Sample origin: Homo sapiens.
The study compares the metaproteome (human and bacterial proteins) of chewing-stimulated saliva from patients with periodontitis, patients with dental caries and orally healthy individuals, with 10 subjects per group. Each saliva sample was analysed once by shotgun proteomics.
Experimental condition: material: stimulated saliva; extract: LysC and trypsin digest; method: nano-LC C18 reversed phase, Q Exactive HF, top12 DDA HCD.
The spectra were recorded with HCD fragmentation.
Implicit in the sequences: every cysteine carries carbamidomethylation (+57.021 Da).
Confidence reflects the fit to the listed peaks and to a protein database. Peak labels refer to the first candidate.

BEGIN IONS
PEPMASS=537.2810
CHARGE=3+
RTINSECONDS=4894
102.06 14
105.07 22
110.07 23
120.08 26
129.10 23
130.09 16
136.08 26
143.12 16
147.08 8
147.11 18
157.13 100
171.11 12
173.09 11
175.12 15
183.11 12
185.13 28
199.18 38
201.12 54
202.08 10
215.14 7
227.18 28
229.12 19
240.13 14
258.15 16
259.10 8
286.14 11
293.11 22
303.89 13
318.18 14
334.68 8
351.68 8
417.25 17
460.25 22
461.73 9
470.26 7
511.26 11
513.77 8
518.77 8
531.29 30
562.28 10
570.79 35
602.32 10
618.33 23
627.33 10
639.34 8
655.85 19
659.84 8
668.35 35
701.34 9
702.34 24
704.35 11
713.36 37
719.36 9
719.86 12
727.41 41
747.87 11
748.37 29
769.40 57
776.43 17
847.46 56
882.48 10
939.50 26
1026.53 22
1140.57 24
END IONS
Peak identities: immonium E 102.06; immonium H 110.07; int. GI-CO 143.12; a2+ 157.13; int. GI 171.11; b2+ 185.13; int. NS 202.08; int. IT 215.14; y2-H2O+ 229.12; int. SGI-H2O 240.13; int. SGI 258.15; int. NSG 259.10; int. LDG 286.14; y6++ 334.68; y4+ 460.25; y10++ 513.77; y5+ 531.29; y11-NH3++ 562.28; y11++ 570.79; y12-H2O++ 618.33; y12++ 627.33; y13++ 655.85; y6+ 668.35; y14-H2O++ 704.35; y14++ 713.36; y7+ 769.40; y8+ 882.48; y9+ 939.50; y10+ 1026.53; y11+ 1140.57
Putative peptide: ALDGINSGITHAGREV
Estimated probability: 99%
PTMs: none
Formula: C67H112N22O24
Monoisotopic mass: 1608.8220 Da
Explained intensity: 51%
Bond coverage: 11 of 15
Protein match: Suprabasin (SBSN, Q6UWP8)
Residues: 50-65
Order not fixed by the main ion series: A1-L2, G13-V16